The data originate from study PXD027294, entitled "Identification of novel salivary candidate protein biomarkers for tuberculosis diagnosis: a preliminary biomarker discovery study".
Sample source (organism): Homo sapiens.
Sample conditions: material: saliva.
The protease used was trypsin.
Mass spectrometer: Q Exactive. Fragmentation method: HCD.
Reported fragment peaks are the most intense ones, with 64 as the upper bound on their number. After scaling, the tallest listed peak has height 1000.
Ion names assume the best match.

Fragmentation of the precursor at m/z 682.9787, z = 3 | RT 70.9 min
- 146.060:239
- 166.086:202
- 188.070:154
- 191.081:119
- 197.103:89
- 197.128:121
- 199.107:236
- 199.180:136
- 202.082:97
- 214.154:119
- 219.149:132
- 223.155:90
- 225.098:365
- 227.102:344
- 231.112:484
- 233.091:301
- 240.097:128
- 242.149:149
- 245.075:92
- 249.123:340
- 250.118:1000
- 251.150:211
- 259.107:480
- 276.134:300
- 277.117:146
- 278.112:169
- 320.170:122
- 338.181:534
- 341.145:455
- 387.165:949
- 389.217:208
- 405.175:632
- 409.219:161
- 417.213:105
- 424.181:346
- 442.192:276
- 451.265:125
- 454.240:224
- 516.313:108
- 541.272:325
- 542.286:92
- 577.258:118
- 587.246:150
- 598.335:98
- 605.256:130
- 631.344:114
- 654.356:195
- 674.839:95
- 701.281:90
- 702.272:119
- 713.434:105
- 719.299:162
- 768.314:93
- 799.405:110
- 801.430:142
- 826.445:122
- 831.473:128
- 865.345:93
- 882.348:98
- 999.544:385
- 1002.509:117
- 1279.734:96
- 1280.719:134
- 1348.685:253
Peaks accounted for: y4+ (454.240) | y5+ (541.272) | y6+ (654.356) | y7+ (801.430) | y9+ (1002.509) | b2+ (278.112) | b6+ (719.299) | b6-H2O+ (701.281) | b6-NH3+ (702.272) | b7-NH3+ (865.345) | a2+ (250.118)
Leading candidate: NYPENTYYSNFISHLAN
Confidence in the match: 0.98
Elemental formula: C93H127N23O30
Calculated monoisotopic mass: 2045.9119 Da
Error: +1.1 ppm
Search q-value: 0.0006
Source protein: Carbonic anhydrase 6 (CA6, P23280)
Position in protein: 170-186
Peptide ends: one end was not made by the enzyme
Stretches of unproven order: N1-Y2, P3-T6, S9-N10, H14-N17